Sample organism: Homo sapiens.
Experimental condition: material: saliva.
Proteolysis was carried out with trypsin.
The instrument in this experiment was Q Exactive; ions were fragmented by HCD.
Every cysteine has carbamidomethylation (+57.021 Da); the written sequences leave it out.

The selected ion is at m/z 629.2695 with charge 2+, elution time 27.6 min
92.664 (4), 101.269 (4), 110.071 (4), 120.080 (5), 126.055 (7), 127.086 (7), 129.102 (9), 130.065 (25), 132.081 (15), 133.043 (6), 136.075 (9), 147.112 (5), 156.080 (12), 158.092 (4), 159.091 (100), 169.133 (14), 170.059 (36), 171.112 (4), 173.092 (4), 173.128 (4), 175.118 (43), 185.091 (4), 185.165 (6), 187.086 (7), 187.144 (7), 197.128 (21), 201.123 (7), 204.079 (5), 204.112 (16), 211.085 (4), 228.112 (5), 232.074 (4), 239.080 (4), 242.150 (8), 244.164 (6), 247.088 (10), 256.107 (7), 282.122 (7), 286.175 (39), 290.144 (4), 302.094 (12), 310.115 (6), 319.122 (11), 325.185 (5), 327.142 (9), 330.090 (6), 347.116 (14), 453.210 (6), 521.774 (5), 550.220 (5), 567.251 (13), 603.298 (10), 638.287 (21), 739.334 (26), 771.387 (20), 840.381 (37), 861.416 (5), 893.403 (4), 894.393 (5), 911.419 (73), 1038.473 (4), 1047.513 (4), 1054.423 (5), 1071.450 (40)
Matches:
- WCATTANYDR: 0.99
Formula: C53H76N16O18S
Intensity explained: 52%
Bond coverage: 9 of 9
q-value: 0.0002
Protein match: Matrix metalloproteinase-9 (MMP9, P14780)
Location: 313-322
Species: Homo sapiens
Observed mass: 1256.524 Da
Order not fixed by the main ion series: none
Peaks accounted for:
| m/z | ion |
|---|---|
| 133.043 | imm C(cam) |
| 136.075 | imm Y |
| 158.092 | y1-NH3 |
| 159.091 | imm W |
| 173.092 | internal-AT |
| 175.118 | y1 |
| 204.079 | internal-CA-CO |
| 232.074 | internal-CA |
| 290.144 | y2 |
| 319.122 | a2 |
| 347.116 | b2 |
| 453.210 | y3 |
| 550.220 | y4-NH3 |
| 567.251 | y4 |
| 638.287 | y5 |
| 739.334 | y6 |
| 840.381 | y7 |
| 893.403 | y8-H2O |
| 894.393 | y8-NH3 |
| 911.419 | y8 |
| 1054.423 | y9-NH3 |
| 1071.450 | y9 |